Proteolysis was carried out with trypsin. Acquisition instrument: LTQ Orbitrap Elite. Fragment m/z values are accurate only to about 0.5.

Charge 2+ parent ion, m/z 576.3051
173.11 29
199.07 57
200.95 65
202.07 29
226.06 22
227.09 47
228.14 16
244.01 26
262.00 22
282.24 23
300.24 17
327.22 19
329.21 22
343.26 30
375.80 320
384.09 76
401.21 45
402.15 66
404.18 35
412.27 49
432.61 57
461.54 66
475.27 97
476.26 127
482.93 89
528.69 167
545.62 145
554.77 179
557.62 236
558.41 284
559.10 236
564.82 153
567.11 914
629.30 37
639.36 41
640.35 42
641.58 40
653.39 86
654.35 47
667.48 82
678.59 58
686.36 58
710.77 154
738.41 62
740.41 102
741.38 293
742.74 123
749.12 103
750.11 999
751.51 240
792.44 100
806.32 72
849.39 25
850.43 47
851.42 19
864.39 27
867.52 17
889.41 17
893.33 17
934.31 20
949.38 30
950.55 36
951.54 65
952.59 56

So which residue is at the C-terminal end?
It is arginine (R).

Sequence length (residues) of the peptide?
It contains 11 residues.

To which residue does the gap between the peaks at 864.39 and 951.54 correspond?
Measured gap 87.15 versus residue mass 87.03: a match to serine (S).

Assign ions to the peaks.
412.27 = y3 +NLR(+10.01); 375.80 = y7^2+; 864.39 = y8 +N; 951.54 = y9 +S; 476.26 = y9^2+; 402.15 = b4; 740.41 = b8; 950.55 = b10-NH3; 173.11 = a2; 653.39 = y6 or b7; 567.11 = precursor-H2O^2+

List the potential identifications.
SISNPPGSNLR(+10.01) (prob. 99%)

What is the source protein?
Serine/threonine-protein kinase WNK1 (WNK1, Q9H4A3), residues 2370 to 2380.

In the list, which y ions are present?
y3, y7, y8 and y9.